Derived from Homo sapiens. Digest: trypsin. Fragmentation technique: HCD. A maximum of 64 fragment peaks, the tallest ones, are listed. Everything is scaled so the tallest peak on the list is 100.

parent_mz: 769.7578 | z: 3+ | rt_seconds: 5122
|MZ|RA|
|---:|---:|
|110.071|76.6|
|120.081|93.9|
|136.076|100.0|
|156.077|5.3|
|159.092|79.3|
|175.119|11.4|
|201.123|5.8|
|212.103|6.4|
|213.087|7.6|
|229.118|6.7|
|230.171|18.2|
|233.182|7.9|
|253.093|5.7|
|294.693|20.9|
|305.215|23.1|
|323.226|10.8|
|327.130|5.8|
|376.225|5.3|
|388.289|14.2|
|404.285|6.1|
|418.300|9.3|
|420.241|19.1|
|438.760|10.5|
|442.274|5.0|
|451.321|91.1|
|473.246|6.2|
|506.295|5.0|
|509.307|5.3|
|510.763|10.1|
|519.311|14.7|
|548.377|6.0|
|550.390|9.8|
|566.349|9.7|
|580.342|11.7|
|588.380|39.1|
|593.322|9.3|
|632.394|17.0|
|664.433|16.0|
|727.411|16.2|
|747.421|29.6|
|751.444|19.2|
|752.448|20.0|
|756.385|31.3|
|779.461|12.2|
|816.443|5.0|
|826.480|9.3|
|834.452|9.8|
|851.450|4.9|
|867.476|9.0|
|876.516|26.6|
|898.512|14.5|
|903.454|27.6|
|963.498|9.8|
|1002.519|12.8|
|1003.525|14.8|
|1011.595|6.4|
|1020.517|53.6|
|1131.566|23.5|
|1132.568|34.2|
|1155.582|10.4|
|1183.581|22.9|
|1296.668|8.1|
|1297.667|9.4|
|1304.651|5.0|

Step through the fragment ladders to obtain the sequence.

For the precursor at m/z 769.7578 in charge state 3+, the neutral mass is 2306.252 Da.

Stepping through the y ions from the C-terminus, beginning from water plus a proton (19.018):
y1 451.321: +432.303 = K(+304.21)
y2 588.380: +137.059 = H
y3 751.444: +163.064 = Y
y4 898.512: +147.068 = F
y5 1011.595: +113.083 = L/I
Gap from the last y ion to MH+: 1295.66 = a gap, not read here

With a proton (1.007) as the starting point, the b ladder from the N-terminus reads:
b1 420.241: +419.234 = D with the terminal +304.21
b2 519.311: +99.070 = V
b3 632.394: +113.083 = L/I
b4 747.421: +115.027 = D
b5 834.452: +87.031 = S
b6 963.498: +129.046 = E
b7 1020.517: +57.019 = G
b8 1183.581: +163.064 = Y
b9 1296.668: +113.087 = L/I

We match the spectrum to (tmtpro)-DVLDSEGYLLFYHK(tmtpro), calculated mass 2306.244 Da. The steps do not tell L from I, so the letters chosen there are not shown by the ladders.

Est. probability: 0.99
Ion assignments: 110.071 [imm. H], 120.081 [imm. F], 136.076 [imm. Y], 201.123 [internal LD-CO], 229.118 [internal LD], 294.693 [y2++], 305.215 [whole tag], 376.225 [y3++], 420.241 [b1], 451.321 [y1], 519.311 [b2], 588.380 [y2], 632.394 [b3], 747.421 [b4], 751.444 [y3], 816.443 [b5-H2O], 834.452 [b5], 898.512 [y4], 963.498 [b6], 1011.595 [y5], 1020.517 [b7], 1155.582 [a8], 1183.581 [b8], 1296.668 [b9], 1297.667 [b9 isotope]